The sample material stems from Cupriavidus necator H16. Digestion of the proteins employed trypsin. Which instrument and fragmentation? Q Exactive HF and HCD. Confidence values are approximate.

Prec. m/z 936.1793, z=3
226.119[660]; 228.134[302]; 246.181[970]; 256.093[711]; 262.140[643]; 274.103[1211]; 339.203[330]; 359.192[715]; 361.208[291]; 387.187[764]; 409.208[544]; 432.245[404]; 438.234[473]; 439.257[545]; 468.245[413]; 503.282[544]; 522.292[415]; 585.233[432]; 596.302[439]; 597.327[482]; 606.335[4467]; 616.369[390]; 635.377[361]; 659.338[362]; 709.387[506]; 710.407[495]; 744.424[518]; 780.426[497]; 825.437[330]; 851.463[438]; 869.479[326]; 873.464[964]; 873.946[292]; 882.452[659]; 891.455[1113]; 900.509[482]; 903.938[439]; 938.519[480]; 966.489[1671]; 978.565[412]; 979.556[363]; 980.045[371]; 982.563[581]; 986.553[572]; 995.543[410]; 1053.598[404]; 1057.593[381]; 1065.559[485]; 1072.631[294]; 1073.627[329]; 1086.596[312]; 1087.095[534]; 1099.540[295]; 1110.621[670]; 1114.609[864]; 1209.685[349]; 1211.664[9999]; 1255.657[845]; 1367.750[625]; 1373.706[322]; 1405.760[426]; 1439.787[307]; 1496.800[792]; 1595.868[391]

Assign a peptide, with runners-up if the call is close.
#1 GTDLPILDLGPYLAGVPGALEQLAADVK	firm, 99%

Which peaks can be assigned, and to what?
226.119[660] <int. PGA>; 228.134[302] <int. AGV>; 246.181[970] <y2>; 256.093[711] <b3-H2O>; 262.140[643] <?>; 274.103[1211] <b3>; 339.203[330] <int. PGAL>; 359.192[715] <a4>; 361.208[291] <y3>; 387.187[764] <b4>; 409.208[544] <?>; 432.245[404] <y4>; 438.234[473] <?>; 439.257[545] <int. DLPI>; 468.245[413] <int. PGALE>; 503.282[544] <y5>; 522.292[415] <?>; 585.233[432] <?>; 596.302[439] <int. PGALEQ>; 597.327[482] <b6>; 606.335[4467] <y12(2+)>; 616.369[390] <y6>; 635.377[361] <?>; 659.338[362] <?>; 709.387[506] <?>; 710.407[495] <b7>; 744.424[518] <y7>; 780.426[497] <?>; 825.437[330] <b8>; 851.463[438] <?>; 869.479[326] <?>; 873.464[964] <y8>; 873.946[292] <?>; 882.452[659] <?>; 891.455[1113] <?>; 900.509[482] <?>; 903.938[439] <?>; 938.519[480] <b9>; 966.489[1671] <?>; 978.565[412] <?>; 979.556[363] <?>; 980.045[371] <?>; 982.563[581] <?>; 986.553[572] <y9>; 995.543[410] <b10>; 1053.598[404] <?>; 1057.593[381] <y10>; 1065.559[485] <?>; 1072.631[294] <?>; 1073.627[329] <?>; 1086.596[312] <?>; 1087.095[534] <?>; 1099.540[295] <?>; 1110.621[670] <?>; 1114.609[864] <y11>; 1209.685[349] <?>; 1211.664[9999] <y12>; 1255.657[845] <b12>; 1367.750[625] <y14>; 1373.706[322] <?>; 1405.760[426] <?>; 1439.787[307] <b14>; 1496.800[792] <b15>; 1595.868[391] <b16>

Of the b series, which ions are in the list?
b3, b4, b6, b7, b8, b9, b10, b12, b14, b15 and b16.

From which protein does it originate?
Putative dioxygenase, 2OG-Fe(II) oxygenase superfamily (H16_B1836, Q0K056), residues 28 to 55 (shared; other genes: 1).